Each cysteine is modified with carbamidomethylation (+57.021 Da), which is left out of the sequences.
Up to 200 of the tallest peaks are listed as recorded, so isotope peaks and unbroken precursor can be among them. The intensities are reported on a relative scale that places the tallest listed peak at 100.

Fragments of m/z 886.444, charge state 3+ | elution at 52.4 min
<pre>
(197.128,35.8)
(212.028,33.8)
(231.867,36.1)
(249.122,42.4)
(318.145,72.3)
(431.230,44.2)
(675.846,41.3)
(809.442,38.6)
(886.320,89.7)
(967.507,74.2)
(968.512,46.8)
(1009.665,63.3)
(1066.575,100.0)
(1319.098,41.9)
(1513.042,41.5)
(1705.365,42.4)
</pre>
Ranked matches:
* TFSLPITGSDSSDSPVVGTVAEYLSK (60%)
* none of these (40%)
Measured neutral mass: 2656.310 Da
Fragment annotation: 197.128: internal-PV | 249.122: b2 | 318.145: b3-H2O | 431.230: b4-H2O | 809.442: y7 | 967.507: y9 | 968.512: y9 M+1 | 1066.575: y10

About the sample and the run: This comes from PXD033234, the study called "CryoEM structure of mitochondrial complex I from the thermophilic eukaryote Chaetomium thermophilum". Source organism: Thermochaetoides thermophila. Sample conditions: material: purified mitochondrial complex I. Cleavage enzyme: trypsin. Recorded with HCD fragmentation (instrument: Orbitrap Fusion Lumos).